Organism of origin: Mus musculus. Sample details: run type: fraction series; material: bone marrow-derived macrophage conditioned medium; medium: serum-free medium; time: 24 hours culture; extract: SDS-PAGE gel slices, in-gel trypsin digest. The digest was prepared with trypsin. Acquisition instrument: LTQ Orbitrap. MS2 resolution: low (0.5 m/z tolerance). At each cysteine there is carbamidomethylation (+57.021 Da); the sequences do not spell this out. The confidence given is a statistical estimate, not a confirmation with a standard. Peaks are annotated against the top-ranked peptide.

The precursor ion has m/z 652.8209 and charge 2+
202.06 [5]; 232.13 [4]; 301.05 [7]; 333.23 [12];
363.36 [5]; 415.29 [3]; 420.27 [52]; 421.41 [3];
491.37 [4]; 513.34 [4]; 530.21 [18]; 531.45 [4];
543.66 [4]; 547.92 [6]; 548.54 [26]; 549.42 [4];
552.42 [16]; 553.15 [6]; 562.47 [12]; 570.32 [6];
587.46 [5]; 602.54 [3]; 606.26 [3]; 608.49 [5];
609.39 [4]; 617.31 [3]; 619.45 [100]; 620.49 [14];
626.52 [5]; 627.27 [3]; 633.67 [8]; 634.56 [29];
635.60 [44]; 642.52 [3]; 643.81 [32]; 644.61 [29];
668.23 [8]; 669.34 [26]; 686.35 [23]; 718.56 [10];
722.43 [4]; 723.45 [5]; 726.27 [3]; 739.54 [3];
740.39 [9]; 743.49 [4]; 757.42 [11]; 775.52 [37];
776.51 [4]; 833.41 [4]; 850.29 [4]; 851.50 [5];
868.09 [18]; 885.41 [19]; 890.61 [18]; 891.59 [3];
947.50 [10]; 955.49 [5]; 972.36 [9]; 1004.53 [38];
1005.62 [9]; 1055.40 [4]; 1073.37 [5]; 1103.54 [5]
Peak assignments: nothing assigned
Best candidate: no peptide assigned
Precursor neutral mass: 1303.627 Da